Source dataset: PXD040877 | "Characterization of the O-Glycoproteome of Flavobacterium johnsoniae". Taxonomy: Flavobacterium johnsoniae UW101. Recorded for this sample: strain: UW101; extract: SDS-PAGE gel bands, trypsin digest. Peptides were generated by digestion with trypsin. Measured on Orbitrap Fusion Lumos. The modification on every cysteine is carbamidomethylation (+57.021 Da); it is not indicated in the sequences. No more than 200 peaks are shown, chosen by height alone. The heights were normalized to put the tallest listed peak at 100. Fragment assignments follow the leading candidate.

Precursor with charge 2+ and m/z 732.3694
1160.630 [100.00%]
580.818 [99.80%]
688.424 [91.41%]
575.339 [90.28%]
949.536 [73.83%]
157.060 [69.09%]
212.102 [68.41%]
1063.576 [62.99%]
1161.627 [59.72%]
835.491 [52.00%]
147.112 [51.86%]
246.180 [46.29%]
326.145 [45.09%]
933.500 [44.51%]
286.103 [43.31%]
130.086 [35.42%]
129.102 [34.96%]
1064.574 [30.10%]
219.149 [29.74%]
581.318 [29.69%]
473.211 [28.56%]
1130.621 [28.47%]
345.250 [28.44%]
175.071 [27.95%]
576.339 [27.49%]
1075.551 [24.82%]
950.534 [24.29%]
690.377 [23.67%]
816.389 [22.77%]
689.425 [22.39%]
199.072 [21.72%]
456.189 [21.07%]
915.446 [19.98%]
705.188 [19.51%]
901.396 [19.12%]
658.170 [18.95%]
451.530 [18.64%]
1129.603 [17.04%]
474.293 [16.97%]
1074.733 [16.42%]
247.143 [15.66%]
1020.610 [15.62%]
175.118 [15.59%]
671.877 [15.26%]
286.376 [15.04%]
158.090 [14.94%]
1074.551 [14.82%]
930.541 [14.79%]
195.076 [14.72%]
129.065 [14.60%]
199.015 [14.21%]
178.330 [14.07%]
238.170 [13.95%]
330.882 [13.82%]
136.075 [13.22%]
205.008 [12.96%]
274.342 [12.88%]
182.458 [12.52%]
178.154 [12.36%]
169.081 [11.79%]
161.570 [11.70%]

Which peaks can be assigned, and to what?
1160.630 y10 | 580.818 y10++ | 688.424 y6 | 575.339 y5 | 949.536 y8 | 157.060 b2-H2O | 212.102 int(PN) | 1063.576 y9 | 1161.627 y10 isotope | 835.491 y7 | 147.112 y1 | 246.180 y2 | 326.145 int(PNN) | 286.103 b3-H2O | 130.086 y1-NH3 | 129.102 y1-H2O | 1064.574 y9 isotope | 581.318 y10++ isotope | 473.211 int(PNNF) | 345.250 y3 | 175.071 b2 | 576.339 y5 isotope | 950.534 y8 isotope | 689.425 y6 isotope | 474.293 y4

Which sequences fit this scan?
1. SSEPNNFITEVVK: near certain

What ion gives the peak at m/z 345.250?
For m/z 345.250, the assignment is y3: the last 3 residues (VVK), charge 1+.

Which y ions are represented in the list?
y1, y2, y3, y4, y5, y6, y7, y8, y9 and y10.

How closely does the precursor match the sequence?
Error in ppm: -4.2 (calculated m/z 732.3725).